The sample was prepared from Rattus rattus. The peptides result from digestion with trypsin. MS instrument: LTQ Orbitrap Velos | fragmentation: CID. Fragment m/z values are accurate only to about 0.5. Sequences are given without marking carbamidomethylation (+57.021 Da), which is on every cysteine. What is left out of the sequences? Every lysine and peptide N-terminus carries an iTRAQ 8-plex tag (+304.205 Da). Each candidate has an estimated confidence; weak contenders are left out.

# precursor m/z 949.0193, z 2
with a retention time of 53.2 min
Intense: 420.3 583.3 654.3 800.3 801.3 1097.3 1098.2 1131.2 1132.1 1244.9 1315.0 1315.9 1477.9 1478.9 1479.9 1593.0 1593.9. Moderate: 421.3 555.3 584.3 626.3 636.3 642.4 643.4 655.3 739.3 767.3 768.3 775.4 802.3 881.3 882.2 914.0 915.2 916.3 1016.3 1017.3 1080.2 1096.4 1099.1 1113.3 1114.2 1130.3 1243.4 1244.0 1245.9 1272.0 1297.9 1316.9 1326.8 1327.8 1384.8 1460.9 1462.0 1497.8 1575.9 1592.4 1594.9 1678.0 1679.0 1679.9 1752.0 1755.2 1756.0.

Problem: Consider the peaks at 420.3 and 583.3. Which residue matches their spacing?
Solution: It works out to 163.0, which fits tyrosine (Y) (residue mass 163.1).

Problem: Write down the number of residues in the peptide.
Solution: The peptide is 15 residues long.

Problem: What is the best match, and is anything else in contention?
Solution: DYALNTDSAAGLLIR [0.99]

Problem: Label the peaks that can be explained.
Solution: 420.3: b1, 421.3: b1 isotope, 555.3: a2, 583.3: b2, 584.3: b2 isotope, 626.3: a3, 636.3: b3-H2O, 642.4: y6, 654.3: b3, 655.3: b3 isotope, 767.3: b4, 768.3: b4 isotope, 800.3: y8, 881.3: b5, 915.2: y9, 1016.3: y10, 1097.3: b7, 1098.2: b7 isotope, 1130.3: y11, 1326.8: b10, 1460.9: y14-NH3, 1477.9: y14

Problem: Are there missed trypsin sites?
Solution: Missed cleavages: none.

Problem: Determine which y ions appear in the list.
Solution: y6, y8, y9, y10, y11 and y14.

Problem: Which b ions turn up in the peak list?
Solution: b1, b2, b3, b4, b5, b7 and b10.